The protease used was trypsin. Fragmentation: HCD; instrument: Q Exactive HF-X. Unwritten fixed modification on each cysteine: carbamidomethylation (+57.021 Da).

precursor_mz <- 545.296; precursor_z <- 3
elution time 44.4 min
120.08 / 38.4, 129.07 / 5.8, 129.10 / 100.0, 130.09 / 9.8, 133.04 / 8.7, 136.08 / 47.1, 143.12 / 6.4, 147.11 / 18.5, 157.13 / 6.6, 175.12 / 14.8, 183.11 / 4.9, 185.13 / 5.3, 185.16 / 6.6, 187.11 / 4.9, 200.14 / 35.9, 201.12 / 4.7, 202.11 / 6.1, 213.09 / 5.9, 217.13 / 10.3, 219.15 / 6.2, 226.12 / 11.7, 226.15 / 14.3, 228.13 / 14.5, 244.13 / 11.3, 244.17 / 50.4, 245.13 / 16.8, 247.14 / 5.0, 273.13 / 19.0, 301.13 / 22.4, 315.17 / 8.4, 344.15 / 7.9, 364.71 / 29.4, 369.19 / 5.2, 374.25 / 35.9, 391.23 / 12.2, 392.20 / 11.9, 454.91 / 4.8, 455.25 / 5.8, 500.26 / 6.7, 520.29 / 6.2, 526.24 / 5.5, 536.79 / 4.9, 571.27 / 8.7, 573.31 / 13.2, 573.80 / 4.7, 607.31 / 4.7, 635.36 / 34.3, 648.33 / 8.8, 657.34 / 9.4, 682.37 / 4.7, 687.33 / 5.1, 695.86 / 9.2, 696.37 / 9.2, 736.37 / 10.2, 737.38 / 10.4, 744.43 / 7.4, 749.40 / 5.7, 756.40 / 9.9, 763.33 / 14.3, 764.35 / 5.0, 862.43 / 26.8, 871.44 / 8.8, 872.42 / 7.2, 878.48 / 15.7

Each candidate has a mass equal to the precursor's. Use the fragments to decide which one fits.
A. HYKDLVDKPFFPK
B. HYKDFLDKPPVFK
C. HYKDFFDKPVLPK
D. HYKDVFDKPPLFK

A; HYKDLVDKPFFPK.

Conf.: confident, 99%
Annotated peaks: 120.08 immonium F | 129.10 y1-H2O | 130.09 y1-NH3 | 136.08 immonium Y | 147.11 y1 | 226.15 y2-H2O | 244.17 y2 | 273.13 a2 | 301.13 b2 | 391.23 y3 | 392.20 PFF internal | 500.26 b8²⁺ | 526.24 b4-H2O | 635.36 y5 | 657.34 b5 | 695.86 b11²⁺ | 696.37 b11²⁺ M+1 | 756.40 b6 | 871.44 b7 | 878.48 y7